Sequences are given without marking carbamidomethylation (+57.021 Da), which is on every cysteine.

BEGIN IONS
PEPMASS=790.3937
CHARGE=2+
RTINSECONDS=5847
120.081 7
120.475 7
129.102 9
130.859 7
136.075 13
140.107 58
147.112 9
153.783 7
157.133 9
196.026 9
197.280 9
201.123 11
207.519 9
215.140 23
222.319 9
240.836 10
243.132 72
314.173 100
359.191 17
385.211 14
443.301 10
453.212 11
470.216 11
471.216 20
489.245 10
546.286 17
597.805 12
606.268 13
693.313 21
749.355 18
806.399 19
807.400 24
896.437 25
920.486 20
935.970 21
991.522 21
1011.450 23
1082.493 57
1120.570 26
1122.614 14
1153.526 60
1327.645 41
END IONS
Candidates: {"LEALAADFSSNWQK": "99%"}
Modified residues: none | Molecular formula: C71H106N18O23 | Theoretical neutral mass: 1578.7678 Da | Precursor error: +3.2 ppm | Intensity explained: 45% | Bonds covered: 8 of 13 | Precursor neutral mass: 1578.773 Da | Order not fixed by the main ion series: L1-E2, S9-Q13
Matched peaks: {"b3": 314.173, "b2": 243.132, "y10": 1153.526, "y9": 1082.493, "y7": 896.437, "a2": 215.140, "y8": 1011.450, "y6": 749.355, "y1": 147.112, "y1-H2O": 129.102, "imm F": 120.081}

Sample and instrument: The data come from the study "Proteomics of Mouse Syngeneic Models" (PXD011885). The sample was obtained from Mus musculus. Sample details: strain: EMT6; tumor type: breast cancer; extract: membrane-enriched fraction. Enzymatic digestion was performed using trypsin. Run on Q Exactive, fragmented with HCD.